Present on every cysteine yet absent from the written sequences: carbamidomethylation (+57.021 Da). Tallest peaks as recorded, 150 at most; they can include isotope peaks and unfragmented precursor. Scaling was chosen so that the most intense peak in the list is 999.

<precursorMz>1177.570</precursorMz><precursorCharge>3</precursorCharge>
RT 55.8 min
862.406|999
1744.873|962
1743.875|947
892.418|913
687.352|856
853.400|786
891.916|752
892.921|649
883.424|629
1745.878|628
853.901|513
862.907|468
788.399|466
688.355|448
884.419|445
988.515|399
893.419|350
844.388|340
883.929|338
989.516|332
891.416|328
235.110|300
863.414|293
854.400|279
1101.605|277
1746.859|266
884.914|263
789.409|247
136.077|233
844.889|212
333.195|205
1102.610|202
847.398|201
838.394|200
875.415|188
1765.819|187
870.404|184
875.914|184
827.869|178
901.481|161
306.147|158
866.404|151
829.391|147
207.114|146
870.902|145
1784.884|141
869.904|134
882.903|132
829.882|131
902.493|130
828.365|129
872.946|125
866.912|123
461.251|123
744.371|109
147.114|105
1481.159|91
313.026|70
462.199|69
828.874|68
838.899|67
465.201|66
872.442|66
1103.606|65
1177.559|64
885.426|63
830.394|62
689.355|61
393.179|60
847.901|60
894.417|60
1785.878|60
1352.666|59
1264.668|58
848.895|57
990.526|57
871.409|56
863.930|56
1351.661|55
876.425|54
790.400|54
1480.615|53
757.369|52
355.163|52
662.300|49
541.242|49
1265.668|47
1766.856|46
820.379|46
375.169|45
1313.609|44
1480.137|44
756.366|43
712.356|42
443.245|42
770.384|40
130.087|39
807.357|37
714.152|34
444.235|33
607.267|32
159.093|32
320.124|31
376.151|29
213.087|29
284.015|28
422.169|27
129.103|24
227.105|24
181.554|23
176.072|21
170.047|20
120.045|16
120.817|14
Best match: VN[+0.9840]TGVETTTPSKQSNNKYAASSYLSLTPEQWK
Conf.: likely
Alternatives: VNTGVETTTPSKQSN[+0.9840]NKYAASSYLSLTPEQWK, long shot; VNTGVETTTPSKQSNNKYAASSYLSLTPEQWK as its M+1 isotope, long shot
Assignments for the first candidate:
m/z 147.114: y1+
m/z 333.195: y2+
m/z 461.251: y3+
m/z 687.352: y5+
m/z 788.399: y6+
m/z 901.481: y7+
m/z 988.515: y8+
m/z 1101.605: y9+
m/z 1264.668: y10+
m/z 1743.875: y15+
m/z 872.442: y15++
m/z 129.103: y1-H2O+
m/z 130.087: y1-NH3+
m/z 443.245: y3-H2O+
m/z 770.384: y6-H2O+
m/z 863.930: y15-NH3++
m/z 355.163: b4-H2O+
m/z 306.147: int. YAA
m/z 393.179: int. YAAS
m/z 541.242: int. PEQW
m/z 136.077: imm. Y
m/z 159.093: imm. W
m/z 688.355: y5+ iso1
m/z 689.355: y5+ iso2
m/z 789.409: y6+ iso1
m/z 872.946: y15++ iso1
m/z 989.516: y8+ iso1
m/z 990.526: y8+ iso2
m/z 1102.610: y9+ iso1
m/z 1103.606: y9+ iso2
m/z 1265.668: y10+ iso1
m/z 1744.873: y15+ iso1
m/z 1745.878: y15+ iso2

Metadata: Taxonomy: Homo sapiens. For these spectra the fragmentation method was HCD.